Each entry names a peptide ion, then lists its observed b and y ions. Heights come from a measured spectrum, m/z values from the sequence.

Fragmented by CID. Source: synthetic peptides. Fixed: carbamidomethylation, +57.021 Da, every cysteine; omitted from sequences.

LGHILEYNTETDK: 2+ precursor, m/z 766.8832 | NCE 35
262.140	20	y2
308.172	230	b3
363.187	50	y3
421.256	210	b4
492.230	20	y4
534.340	200	b5
593.278	50	y5
663.382	210	b6
681.830	839	y11(2+)
707.321	120	y6
710.341	90	y12(2+)
826.446	100	b7
870.384	350	y7
940.489	40	b8
999.427	490	y8
1041.536	30	b9
1112.511	999	y9
1170.579	60	b10
1225.595	300	y10
1271.627	20	b11
1386.654	50	b12

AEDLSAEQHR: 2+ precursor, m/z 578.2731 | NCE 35
175.119	30	y1
201.087	80	b2
312.178	60	y2
316.114	200	b3
320.662	10	y5(2+)
364.178	30	y6(2+)
420.720	140	y7(2+)
429.198	50	b4
440.236	120	y3
478.233	210	y8(2+)
516.230	50	b5
542.755	60	y9(2+)
569.279	999	y4
587.267	20	b6
640.316	200	y5
716.310	90	b7
727.348	410	y6
840.432	60	y7
844.368	20	b8
955.459	70	y8
981.427	100	b9

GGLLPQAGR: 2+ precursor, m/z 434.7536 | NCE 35
228.134	170	b3
232.140	10	y2
264.648	40	y5(2+)
303.178	10	y3
321.190	80	y6(2+)
341.218	500	b4
377.732	30	y7(2+)
406.243	20	y8(2+)
528.289	999	y5
566.330	10	b6
637.367	10	b7
641.373	60	y6

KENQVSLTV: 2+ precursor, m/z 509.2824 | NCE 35
219.134	340	y2
332.218	70	y3
343.677	10	b6(2+)
372.188	20	b3
400.219	20	b7(2+)
419.250	320	y4
450.743	999	b8(2+)
500.246	959	b4
518.318	70	y5
599.315	599	b5
646.377	20	y6
686.347	150	b6
760.420	20	y7
799.431	579	b7
900.479	320	b8

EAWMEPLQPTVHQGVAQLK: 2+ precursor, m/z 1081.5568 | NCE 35
387.166	30	b3
388.255	10	y3
459.293	40	y4
518.207	30	b4
558.361	10	y5
589.338	20	y11(2+)
615.382	50	y6
647.249	80	b5
743.441	40	y7
744.302	20	b6
758.436	410	y14(2+)
822.957	50	y15(2+)
857.386	50	b7
880.500	200	y8
888.477	90	y16(2+)
951.962	20	b17(2+)
979.568	30	y9
981.517	60	y17(2+)
985.445	180	b8
1008.504	60	b18(2+)
1017.035	30	y18(2+)
1177.669	999	y11
1282.614	30	b11
1305.727	60	y12
1418.811	30	y13
1419.673	50	b12
1515.864	500	y14
1547.731	30	b13
1644.907	50	y15
1703.821	40	b15
1774.858	20	b16
1775.947	20	y16

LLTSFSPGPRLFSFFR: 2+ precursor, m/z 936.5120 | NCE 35
322.187	83	y2
328.223	42	b3
469.256	83	y3
528.795	42	b10(2+)
535.301	83	y8(2+)
556.288	208	y4
562.324	83	b5
563.811	42	y9(2+)
585.338	83	b11(2+)
612.338	999	y10(2+)
649.356	83	b6
655.854	291	y11(2+)
658.872	83	b12(2+)
702.388	83	b13(2+)
703.356	333	y5
729.388	291	y12(2+)
746.408	125	b7
772.904	333	y13(2+)
775.922	83	b14(2+)
803.430	166	b8
816.440	541	y6
823.428	624	y14(2+)
849.456	208	b15(2+)
879.970	416	y15(2+)
900.483	416	b9
972.541	83	y7
1056.584	250	b10
1069.594	83	y8
1126.616	83	y9
1169.668	125	b11
1223.668	166	y10
1310.700	83	y11
1316.736	333	b12
1403.768	125	b13
1550.837	208	b14
1697.905	791	b15

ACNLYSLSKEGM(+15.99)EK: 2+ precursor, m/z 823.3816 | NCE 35
276.155	125	y2
346.118	125	b3
423.191	62	y3
459.202	375	b4
469.237	250	y8(2+)
480.212	187	y4
512.753	125	y9(2+)
519.258	187	b9(2+)
594.284	125	y10(2+)
609.255	250	y5
622.265	187	b5
650.826	562	y11(2+)
707.848	375	y12(2+)
709.297	250	b6
737.350	312	y6
750.329	250	b13(2+)
787.863	562	y13(2+)
909.413	125	b8
937.466	375	y8
1024.498	999	y9
1037.508	125	b9
1166.551	250	b10
1187.561	749	y10
1223.573	62	b11
1300.645	62	y11
1370.608	125	b12
1414.688	125	y12
1499.651	62	b13

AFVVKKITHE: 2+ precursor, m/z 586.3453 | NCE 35
219.113	397	b2
273.176	141	b5(2+)
285.119	205	y2
318.181	512	b3
378.224	77	y6(2+)
386.167	205	y3
417.250	141	b4
427.758	205	y7(2+)
444.289	26	b8(2+)
477.293	807	y8(2+)
499.251	230	y4
512.819	999	b9(2+)
545.345	38	b5
550.827	205	y9(2+)
627.346	551	y5
673.440	115	b6
755.441	743	y6
786.524	166	b7
854.509	679	y7
887.571	166	b8
953.578	230	y8
1024.630	38	b9